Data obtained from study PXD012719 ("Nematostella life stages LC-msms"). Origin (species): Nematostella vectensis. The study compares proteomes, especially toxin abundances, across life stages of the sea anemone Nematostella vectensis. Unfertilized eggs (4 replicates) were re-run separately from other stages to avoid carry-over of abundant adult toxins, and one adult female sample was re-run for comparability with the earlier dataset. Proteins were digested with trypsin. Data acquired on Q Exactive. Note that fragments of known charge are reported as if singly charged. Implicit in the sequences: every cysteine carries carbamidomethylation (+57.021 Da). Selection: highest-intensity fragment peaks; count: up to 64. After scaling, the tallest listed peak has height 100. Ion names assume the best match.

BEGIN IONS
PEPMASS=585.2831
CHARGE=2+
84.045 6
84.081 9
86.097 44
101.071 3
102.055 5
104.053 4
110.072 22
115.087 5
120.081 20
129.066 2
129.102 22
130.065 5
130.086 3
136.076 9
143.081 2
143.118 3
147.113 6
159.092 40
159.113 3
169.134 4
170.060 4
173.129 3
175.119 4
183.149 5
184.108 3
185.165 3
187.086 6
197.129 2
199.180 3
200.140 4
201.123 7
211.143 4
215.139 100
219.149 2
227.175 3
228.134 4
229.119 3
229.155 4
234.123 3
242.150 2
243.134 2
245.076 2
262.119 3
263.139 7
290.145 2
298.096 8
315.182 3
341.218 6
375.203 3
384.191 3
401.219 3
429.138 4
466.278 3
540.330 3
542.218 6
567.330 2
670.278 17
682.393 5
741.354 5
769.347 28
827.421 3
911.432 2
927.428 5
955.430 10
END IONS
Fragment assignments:
  215.139 y2
  401.219 y3
  298.096 b2
  429.138 b3
  542.218 b4
  670.278 b5
  769.347 b6
  955.430 b7
  197.129 y2-H2O
  741.354 a6
  927.428 a7
  200.140 internal QV-CO
  228.134 internal QV
  242.150 internal LQ
  341.218 internal LQV
  84.045 imm. Q-NH3
  86.097 imm. L/I
  101.071 imm. Q
  104.053 imm. M
  110.072 imm. H
  159.092 imm. W
Rank 1: HCMLQVWPV (near certain)
Mods: only the fixed ones; Calculated monoisotopic mass: 1168.5522 Da; Precursor mass error: -0.4 ppm; Intensity explained: 62%; Cleavages seen: 6 of 8; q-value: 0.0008; Protein: H(+)-transporting two-sector ATPase (NEMVEDRAFT_v1g246966, A7SRN1); Protein positions: 201-209; Neutral mass: 1168.552 Da; Peptide ends: one end was not made by the enzyme; Residues whose order the peaks leave open: H1-C2, P8-V9